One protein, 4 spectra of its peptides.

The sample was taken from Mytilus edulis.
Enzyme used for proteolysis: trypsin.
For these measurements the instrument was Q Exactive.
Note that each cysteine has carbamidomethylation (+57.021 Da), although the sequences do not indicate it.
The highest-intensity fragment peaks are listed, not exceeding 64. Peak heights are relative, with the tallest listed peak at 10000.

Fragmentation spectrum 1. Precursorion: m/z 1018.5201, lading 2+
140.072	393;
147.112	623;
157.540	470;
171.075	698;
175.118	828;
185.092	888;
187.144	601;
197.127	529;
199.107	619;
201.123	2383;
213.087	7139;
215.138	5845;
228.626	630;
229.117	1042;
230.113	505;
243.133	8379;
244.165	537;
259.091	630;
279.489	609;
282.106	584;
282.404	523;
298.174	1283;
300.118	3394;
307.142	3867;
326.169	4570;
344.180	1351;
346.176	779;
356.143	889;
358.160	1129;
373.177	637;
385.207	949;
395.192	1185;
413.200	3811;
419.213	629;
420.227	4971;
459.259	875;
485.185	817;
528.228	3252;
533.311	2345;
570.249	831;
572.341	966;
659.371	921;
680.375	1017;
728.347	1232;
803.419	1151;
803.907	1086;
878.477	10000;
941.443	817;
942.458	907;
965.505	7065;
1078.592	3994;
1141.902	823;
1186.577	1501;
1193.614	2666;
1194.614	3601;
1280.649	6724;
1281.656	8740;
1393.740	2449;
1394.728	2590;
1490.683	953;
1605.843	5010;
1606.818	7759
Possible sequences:
1. IETSPDISDLSPTFILCK: confident
Marked peaks:
ion	m/z
y7+	878.477
y11+ M+1	1281.656
b2+	243.133
internal PD	213.087
y8+	965.505
y11+	1280.649
a2+	215.138
y3+	420.227
b3-H2O+	326.169
y9+	1078.592
y2+	307.142
b4-H2O+	413.200
y10+ M+1	1194.614
internal SPD	300.118
internal PDISD	528.228
y10+	1193.614
y12+	1393.740
internal IS	201.123
y4+	533.311
b3+	344.180
internal LSP	298.174
y14++	803.419
internal DI	229.117
y5+	680.375
internal PTFIL	572.341
internal SP	185.092
internal PTFI	459.259
internal PTF	346.176
y1+	147.112
internal PT	199.107
internal SPD-H2O	282.106

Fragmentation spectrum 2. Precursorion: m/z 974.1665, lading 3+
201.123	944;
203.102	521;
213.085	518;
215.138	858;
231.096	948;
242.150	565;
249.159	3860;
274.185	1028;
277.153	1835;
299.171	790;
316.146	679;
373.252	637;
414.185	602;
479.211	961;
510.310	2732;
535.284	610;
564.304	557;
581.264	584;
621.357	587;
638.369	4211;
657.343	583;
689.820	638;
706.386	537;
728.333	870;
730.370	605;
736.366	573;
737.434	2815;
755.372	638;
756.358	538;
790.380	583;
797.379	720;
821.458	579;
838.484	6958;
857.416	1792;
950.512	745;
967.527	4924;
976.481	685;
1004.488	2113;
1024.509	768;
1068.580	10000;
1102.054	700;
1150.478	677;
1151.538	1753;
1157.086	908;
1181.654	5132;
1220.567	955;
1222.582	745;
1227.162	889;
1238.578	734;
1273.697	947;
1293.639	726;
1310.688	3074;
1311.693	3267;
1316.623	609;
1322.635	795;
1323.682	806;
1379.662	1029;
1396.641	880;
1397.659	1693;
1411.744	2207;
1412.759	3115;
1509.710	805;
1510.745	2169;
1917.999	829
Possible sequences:
1. YLSDIQHFFSTGLTELTETVQHVVR: confident
Marked peaks:
ion	m/z
y9+	1068.580
y7+	838.484
y10+	1181.654
y8+	967.527
y5+	638.369
a2+	249.159
y11+ M+1	1311.693
y12+ M+1	1412.759
y11+	1310.688
y6+	737.434
y4+	510.310
y12+	1411.744
b8+	1004.488
b2+	277.153
b7+	857.416
b9+	1151.538
y2+	274.185
b4+	479.211
b10-H2O+	1220.567
internal TE	231.096
internal LS	201.123
b12+	1396.641
internal LT	215.138
b13+	1509.710
y8-NH3+	950.512
b10+	1238.578
b14-NH3++	797.379
a8+	976.481
internal LSD	316.146
b12-H2O++	689.820
b13++	755.372
y3+	373.252
y7-NH3+	821.458
internal IQ	242.150
y12++	706.386
internal TE-CO	203.102
internal TE-H2O	213.085

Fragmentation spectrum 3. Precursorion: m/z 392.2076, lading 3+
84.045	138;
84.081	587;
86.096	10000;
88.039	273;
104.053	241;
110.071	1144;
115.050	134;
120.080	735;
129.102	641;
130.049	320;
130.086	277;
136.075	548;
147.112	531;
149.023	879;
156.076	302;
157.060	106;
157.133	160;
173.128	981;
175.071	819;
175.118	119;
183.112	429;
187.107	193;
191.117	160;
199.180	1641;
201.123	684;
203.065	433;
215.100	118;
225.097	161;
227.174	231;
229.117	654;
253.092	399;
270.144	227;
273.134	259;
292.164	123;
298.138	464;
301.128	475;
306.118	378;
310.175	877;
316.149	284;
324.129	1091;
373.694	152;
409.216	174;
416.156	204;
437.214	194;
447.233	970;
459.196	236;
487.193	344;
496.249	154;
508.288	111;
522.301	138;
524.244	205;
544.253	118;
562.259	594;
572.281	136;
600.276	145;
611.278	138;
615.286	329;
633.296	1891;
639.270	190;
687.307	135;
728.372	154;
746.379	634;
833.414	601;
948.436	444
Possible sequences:
1. LLDSLADHYK: confident
Marked peaks:
ion	m/z
imm(L/I)	86.096
y5+	633.296
a2+	199.180
imm(H)	110.071
internal ADH	324.129
internal SL-CO	173.128
y3+	447.233
y2+	310.175
internal DS-CO	175.071
internal SL	201.123
internal LD	229.117
y1-H2O+	129.102
y6+	746.379
y7+	833.414
y4+	562.259
imm(K-NH3)	84.081
imm(Y)	136.075
y1+	147.112
internal HY	301.128
internal LDS-H2O	298.138
y8+	948.436
internal DS	203.065
internal SL-H2O	183.112
internal DH	253.092
internal ADHY	487.193
y5-H2O+	615.286
internal LDS	316.149
y1-NH3+	130.086
imm(D)	88.039
internal HY-CO	273.134
b2+	227.174
internal DHY	416.156
internal LADH	437.214
internal DH-CO	225.097
b7+	728.372
y6++	373.694
y2-H2O+	292.164
y4-H2O+	544.253

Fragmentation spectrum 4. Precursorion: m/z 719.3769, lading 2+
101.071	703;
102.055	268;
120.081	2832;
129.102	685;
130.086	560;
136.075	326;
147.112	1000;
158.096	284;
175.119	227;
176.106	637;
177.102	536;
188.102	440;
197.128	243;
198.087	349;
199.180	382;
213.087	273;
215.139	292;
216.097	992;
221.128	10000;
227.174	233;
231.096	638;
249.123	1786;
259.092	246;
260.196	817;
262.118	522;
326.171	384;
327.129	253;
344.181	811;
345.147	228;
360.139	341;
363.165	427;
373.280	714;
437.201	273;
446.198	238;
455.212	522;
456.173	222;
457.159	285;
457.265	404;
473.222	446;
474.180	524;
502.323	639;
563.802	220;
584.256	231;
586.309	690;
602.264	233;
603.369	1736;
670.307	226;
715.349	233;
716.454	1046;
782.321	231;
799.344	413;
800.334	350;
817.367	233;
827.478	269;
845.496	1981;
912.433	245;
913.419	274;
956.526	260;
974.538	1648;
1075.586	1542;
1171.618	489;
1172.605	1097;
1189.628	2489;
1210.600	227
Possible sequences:
1. TFNTEEITELLK: confident
Marked peaks:
ion	m/z
a2+	221.128
imm(F)	120.081
y10+	1189.628
y7+	845.496
b2+	249.123
y5+	603.369
y8+	974.538
y9+	1075.586
y10-NH3+	1172.605
y6+	716.454
y1+	147.112
internal NT	216.097
y2+	260.196
internal EIT	344.181
y3+	373.280
y10-H2O++	586.309
y1-H2O+	129.102
y4+	502.323
internal TE	231.096
y1-NH3+	130.086
internal NTEE	474.180
internal FN	262.118
y10-H2O+	1171.618
internal TEEI	473.222
internal NT-CO	188.102
b3+	363.165
internal ITEL	457.265
internal EIT-H2O	326.171
internal LL-CO	199.180
internal NT-H2O	198.087
internal TEE	360.139
internal IT	215.139
internal TE-H2O	213.087
y7-H2O+	827.478
imm(E)	102.055
y8-H2O+	956.526
internal EE	259.092
internal IT-H2O	197.128
b4-H2O+	446.198
internal LL	227.174
b7-H2O+	817.367

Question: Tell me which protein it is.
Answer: Peroxisomal biogenesis factor 3 (MEDL_11337, A0A8S3QI41).

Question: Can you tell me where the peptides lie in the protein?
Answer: TFNTEEITELLK (85-96), YLSDIQHFFSTGLTELTETVQHVVR (167-191), IETSPDISDLSPTFILCK (219-236), LLDSLADHYK (284-293).

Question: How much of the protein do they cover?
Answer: In residues: 65 of 364, or 18%.